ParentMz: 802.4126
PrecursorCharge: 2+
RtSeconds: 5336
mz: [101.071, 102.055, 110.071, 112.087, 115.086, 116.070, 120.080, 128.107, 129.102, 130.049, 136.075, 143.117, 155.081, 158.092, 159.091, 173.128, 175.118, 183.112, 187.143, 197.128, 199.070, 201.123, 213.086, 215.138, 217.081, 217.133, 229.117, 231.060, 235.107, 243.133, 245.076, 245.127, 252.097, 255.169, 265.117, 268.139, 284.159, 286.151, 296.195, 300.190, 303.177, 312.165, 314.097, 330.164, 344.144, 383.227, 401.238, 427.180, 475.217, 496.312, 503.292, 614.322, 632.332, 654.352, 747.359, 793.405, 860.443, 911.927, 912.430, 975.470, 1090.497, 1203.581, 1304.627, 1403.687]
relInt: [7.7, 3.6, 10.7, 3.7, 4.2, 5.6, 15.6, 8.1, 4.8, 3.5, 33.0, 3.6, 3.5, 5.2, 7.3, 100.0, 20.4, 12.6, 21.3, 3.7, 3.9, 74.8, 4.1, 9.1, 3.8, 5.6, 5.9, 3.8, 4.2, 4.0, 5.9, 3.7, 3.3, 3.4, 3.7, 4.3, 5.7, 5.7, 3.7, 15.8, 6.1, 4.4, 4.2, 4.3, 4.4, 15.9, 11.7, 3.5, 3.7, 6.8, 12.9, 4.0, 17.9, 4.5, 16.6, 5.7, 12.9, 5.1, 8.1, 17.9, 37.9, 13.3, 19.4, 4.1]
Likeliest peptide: SLVTIDDLDESLQR
Reliability: 99%
Mods: none | Elemental formula: C67H114N18O27 | Monoisotopic mass: 1602.8101 Da | Matched intensity: 74% | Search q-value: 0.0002 | Protein's organism: Brugia malayi | Observed mass: 1602.811 Da | Residues the ladder does not order: S1-L2, S11-L12
Peak assignments: [(175.118, "y1"), (303.177, "y2"), (503.292, "y4"), (632.332, "y5"), (747.359, "y6"), (860.443, "y7"), (975.470, "y8"), (1090.497, "y9"), (1203.581, "y10"), (1304.627, "y11"), (1403.687, "y12"), (201.123, "b2"), (300.190, "b3"), (401.238, "b4"), (158.092, "y1-NH3"), (286.151, "y2-NH3"), (614.322, "y5-H2O"), (183.112, "b2-H2O"), (383.227, "b4-H2O"), (496.312, "b5-H2O"), (173.128, "a2"), (793.405, "precursor-H2O++"), (187.143, "internal TI-CO"), (197.128, "internal TI-H2O"), (199.070, "internal ES-H2O"), (215.138, "internal TI"), (217.081, "internal ES"), (229.117, "internal ID"), (231.060, "internal DD"), (245.076, "internal DE"), (330.164, "internal TID"), (344.144, "internal IDD"), (101.071, "imm. Q"), (102.055, "imm. E"), (112.087, "imm. R-NH3")]

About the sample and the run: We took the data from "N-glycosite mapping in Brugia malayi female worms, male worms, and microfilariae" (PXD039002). This sample is of Brugia malayi origin. Recorded for this sample: material: microfilariae; time: microfilariae; treatment: PNGase F deglycosylation in 18O water; extract: total tryptic peptides (no enrichment). The proteins had been digested by trypsin. For these measurements the instrument was Q Exactive and fragmentation was done by HCD.